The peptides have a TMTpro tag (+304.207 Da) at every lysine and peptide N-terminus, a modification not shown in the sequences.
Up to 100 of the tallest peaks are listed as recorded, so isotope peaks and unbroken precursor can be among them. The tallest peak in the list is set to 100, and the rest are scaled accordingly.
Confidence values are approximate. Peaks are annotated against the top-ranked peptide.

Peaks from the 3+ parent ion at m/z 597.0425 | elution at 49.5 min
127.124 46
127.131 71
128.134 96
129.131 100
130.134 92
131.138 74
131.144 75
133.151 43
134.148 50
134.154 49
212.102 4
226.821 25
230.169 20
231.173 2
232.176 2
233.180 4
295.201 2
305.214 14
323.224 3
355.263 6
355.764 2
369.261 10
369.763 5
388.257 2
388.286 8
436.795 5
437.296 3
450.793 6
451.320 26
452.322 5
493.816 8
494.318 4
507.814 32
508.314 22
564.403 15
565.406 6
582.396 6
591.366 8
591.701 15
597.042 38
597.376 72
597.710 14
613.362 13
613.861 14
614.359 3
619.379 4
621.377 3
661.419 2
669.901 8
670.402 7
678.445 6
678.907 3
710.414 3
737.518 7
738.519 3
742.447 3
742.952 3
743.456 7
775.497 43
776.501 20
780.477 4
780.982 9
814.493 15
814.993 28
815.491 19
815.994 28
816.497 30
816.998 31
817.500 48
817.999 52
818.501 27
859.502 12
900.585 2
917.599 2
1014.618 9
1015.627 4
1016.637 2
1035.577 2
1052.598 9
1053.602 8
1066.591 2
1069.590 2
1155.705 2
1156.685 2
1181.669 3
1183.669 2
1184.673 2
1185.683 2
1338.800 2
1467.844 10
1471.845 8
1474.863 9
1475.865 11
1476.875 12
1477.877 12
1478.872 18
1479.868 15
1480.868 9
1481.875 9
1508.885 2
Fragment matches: 127.124 (tag reporter) | 127.131 (tag reporter) | 128.134 (tag reporter) | 129.131 (tag reporter) | 130.134 (tag reporter) | 131.138 (tag reporter) | 131.144 (tag reporter) | 133.151 (tag reporter) | 134.148 (tag reporter) | 134.154 (tag reporter) | 305.214 (intact tag) | 369.261 (b1++) | 369.763 (b1++ isotope) | 388.257 (y4++) | 450.793 (b2++) | 451.320 (y1) | 452.322 (y1 isotope) | 507.814 (b3++) | 508.314 (b3++ isotope) | 564.403 (y2) | 565.406 (y2 isotope) | 591.366 (p-NH3+++) | 591.701 (p-NH3+++ isotope) | 597.042 (p+++) | 597.376 (p+++ isotope) | 597.710 (p+++ 2nd isotope) | 613.362 (b5++) | 613.861 (b5++ isotope) | 614.359 (b5++ 2nd isotope) | 661.419 (y3-NH3) | 669.901 (b6++) | 670.402 (b6++ isotope) | 678.445 (y3) | 737.518 (b1) | 738.519 (b1 isotope) | 775.497 (y4) | 776.501 (y4 isotope) | 900.585 (b2) | 1014.618 (b3) | 1015.627 (b3 isotope) | 1016.637 (b3 2nd isotope) | 1035.577 (y6-NH3) | 1052.598 (y6) | 1053.602 (y6 isotope) | 1338.800 (b6)
Assignment: KYNPNLK
Chance of being right: 99%
PTMs: only the fixed ones
Calculated mass: 1788.1079 Da
Precursor mass error: -1.3 ppm
Backbone bonds with an ion: 6 of 6
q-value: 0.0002
Protein: Large ribosomal subunit protein bL33 (rpmG, A0A1Z3N7D4)
Species: Bdellovibrio bacteriovorus
Measured neutral mass: 1788.106 Da

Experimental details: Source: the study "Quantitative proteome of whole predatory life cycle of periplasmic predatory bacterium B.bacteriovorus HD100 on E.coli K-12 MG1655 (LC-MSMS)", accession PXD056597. Origin (species): Bdellovibrio bacteriovorus HD100. Conditions of this sample: strain: HD100 and K-12 MG1655; material: cell pellet; genotype: wild type; medium: Ca/HEPES buffer. Enzyme used for proteolysis: trypsin. The data come from Orbitrap Fusion Lumos.